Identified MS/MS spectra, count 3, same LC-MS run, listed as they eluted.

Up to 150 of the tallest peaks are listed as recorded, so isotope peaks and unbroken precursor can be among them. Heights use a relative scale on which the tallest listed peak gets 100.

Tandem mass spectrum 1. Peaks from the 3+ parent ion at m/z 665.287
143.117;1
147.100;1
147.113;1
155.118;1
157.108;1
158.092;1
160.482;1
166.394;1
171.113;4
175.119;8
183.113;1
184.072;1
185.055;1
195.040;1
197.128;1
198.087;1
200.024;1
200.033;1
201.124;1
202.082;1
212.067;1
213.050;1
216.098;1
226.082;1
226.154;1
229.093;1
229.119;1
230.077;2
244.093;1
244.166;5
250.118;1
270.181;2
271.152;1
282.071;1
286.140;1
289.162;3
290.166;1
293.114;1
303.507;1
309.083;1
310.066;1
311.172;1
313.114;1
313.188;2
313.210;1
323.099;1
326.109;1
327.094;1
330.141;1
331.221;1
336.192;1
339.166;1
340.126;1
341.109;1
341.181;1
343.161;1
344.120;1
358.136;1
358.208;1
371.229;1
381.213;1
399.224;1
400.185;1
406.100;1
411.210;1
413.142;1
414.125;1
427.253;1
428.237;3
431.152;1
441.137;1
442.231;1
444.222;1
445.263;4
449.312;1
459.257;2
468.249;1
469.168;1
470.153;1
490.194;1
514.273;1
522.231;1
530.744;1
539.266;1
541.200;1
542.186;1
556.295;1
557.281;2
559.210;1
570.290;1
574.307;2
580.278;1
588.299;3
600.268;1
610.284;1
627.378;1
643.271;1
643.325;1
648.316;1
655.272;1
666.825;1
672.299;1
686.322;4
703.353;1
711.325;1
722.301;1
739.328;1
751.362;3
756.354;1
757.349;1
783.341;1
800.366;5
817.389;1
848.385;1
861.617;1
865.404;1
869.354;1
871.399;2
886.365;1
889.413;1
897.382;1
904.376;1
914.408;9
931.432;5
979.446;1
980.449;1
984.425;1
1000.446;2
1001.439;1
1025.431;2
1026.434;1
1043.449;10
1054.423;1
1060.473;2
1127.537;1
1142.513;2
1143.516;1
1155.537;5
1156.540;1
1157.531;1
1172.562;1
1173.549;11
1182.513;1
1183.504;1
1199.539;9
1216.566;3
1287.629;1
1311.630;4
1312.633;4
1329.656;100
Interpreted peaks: 244.166 y2; 751.362 y6; 588.299 y5; 459.257 y4; 230.077 b2; 865.404 y7; 212.067 b2-H2O; 358.208 y3; 202.082 a2; 327.094 b3-NH3; 286.140 y5-NH3^2; 344.120 b3; 226.154 y2-H2O; 559.210 b5; 147.113 y1; 431.152 b4; 341.181 y3-NH3; 570.290 y5-H2O; 413.142 b4-H2O; 979.446 y8; 655.272 b6-NH3; 848.385 y7-NH3; 213.050 b2-NH3; 326.109 b3-H2O; 542.186 b5-NH3; 541.200 b5-H2O; 672.299 b6; 442.231 y4-NH3; 414.125 b4-NH3; 980.449 y8 M+1
Rank 1: NDNSQIDNNNNYETNPK (prob. 0.90)
Intensity explained: 11% | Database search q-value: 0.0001

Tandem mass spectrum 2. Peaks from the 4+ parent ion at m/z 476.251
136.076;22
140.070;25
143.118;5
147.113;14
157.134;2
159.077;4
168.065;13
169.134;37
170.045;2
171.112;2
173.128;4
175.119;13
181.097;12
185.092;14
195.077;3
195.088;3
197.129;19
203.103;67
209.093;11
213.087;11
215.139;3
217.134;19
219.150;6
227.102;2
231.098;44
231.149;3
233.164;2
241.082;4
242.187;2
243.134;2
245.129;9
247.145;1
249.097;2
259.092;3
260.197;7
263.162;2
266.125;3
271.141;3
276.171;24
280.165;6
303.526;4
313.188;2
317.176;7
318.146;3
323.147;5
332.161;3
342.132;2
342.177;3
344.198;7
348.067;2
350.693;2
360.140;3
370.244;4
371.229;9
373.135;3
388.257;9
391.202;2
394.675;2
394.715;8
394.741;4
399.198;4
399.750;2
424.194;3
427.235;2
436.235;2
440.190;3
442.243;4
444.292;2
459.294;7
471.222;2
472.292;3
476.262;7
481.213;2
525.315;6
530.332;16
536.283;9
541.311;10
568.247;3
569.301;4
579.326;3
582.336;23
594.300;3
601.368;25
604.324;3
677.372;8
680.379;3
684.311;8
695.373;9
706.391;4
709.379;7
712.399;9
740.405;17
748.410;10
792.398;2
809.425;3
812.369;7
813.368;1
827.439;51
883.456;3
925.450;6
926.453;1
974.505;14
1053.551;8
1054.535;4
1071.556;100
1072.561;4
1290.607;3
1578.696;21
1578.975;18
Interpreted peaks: 1071.556 y10; 203.103 a2; 827.439 y8; 231.098 b2; 169.134 PV-CO internal; 276.171 FK internal; 582.336 y5; 217.134 PF-CO internal; 197.129 PV internal; 740.405 y7; 147.113 y1; 974.505 y9; 209.093 EP-H2O internal; 213.087 b2-H2O; 388.257 y3; 536.283 y10^2; 245.129 PF internal; 371.229 y3-NH3; 1053.551 y10-H2O; 344.198 PVF internal; 260.197 y2; 525.315 y4; 219.150 VF-CO internal; 323.147 GHQ internal; 370.244 y3-H2O; 1072.561 y10 M+1; 159.077 GT internal; 241.082 EE-H2O internal; 1054.535 y10-NH3; 266.125 HQ internal; 259.092 EE internal; 472.292 PVFK internal; 809.425 y8-H2O; 332.161 PFS internal; 195.088 GH internal; 360.140 b3; 424.194 TGHQ internal; 342.132 b3-H2O; 263.162 y4^2; 227.102 EP internal; 247.145 VF internal
Rank 1: TEEPVFKPFSGTGHQLK (prob. 0.99)
Intensity explained: 58% | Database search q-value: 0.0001
Another precursor seems to contribute: LKLENNLAAAQLK [z=3] - 242.187 b2; 459.294 y4; 530.332 y5; 601.368 y6; 712.399 b6

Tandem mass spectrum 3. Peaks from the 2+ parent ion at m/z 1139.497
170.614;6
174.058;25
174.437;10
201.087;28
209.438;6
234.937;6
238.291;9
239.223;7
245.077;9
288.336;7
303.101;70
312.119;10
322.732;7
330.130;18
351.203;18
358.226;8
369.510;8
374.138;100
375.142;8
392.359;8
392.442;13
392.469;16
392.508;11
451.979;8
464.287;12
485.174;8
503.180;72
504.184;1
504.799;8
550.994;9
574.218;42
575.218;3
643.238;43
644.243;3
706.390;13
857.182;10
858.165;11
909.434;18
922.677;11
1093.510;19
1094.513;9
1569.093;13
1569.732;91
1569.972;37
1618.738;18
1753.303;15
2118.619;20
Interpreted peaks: 374.138 b3; 503.180 b4; 303.101 b2; 643.238 b6-H2O; 574.218 b5; 201.087 EA internal; 174.058 b1; 1093.510 y10; 330.130 EAE internal; 351.203 y3; 464.287 y4; 312.119 EAE-H2O internal; 1094.513 y10 M+1; 245.077 ED internal; 375.142 b3 M+1; 485.174 b4-H2O; 575.218 b5 M+1; 644.243 b6-H2O M+1; 504.184 b4 M+1
Rank 1: [Acetyl]-MEAEASYDFVANAEDELGFK (prob. 0.90)
Intensity explained: 55% | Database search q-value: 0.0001

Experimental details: The sample under study is from Schistosoma mansoni. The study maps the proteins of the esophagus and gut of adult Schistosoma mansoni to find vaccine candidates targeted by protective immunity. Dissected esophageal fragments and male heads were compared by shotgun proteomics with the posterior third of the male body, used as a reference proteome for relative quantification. The sample: material: esophageal fragment; time: adult, 45 days after mouse infection. Digestion was done with trypsin.